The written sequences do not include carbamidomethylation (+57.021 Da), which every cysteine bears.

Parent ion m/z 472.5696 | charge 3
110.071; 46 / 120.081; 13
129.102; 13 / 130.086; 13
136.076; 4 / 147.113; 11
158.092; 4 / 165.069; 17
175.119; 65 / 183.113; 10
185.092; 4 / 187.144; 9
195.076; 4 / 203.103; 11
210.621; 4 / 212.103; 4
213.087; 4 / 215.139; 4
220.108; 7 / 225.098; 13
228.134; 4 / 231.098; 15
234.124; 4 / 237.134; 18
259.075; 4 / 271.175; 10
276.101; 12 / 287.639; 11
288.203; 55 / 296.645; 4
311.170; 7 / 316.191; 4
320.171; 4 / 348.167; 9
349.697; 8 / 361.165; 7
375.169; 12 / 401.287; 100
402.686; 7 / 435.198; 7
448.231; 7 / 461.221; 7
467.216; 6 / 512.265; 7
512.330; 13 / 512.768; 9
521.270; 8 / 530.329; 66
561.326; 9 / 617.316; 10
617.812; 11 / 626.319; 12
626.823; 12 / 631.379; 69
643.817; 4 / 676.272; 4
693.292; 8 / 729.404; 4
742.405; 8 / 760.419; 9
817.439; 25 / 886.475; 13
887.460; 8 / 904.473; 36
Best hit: M[+15.9949]QVHSGETEILR
How sure: 0.99
Precursor error: -0.3 ppm
Intensity explained: 71%
Cleavages seen: 10 of 11
Peak labels:
110.071 Imm-H
158.092 y1-NH3
175.119 y1
203.103 ET-CO internal
212.103 b2-CH4SO
213.087 ET-H2O internal
225.098 HS internal
228.134 QV internal
231.098 ET internal
237.134 VH internal
259.075 b2-NH3
271.175 y2-NH3
276.101 b2
288.203 y2
311.170 b3-CH4SO
316.191 y5^2+
375.169 b3
401.287 y3
448.231 b4-CH4SO
512.265 y9-H2O^2+
512.768 y9-H2O^2+ M+1
521.270 y9^2+
530.329 y4
626.319 y11-NH3^2+
626.823 y11-NH3^2+ M+1
631.379 y5
742.405 y6-H2O
760.419 y6
817.439 y7
904.473 y8

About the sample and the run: Sample: Homo sapiens. Precursor fragmentation: HCD.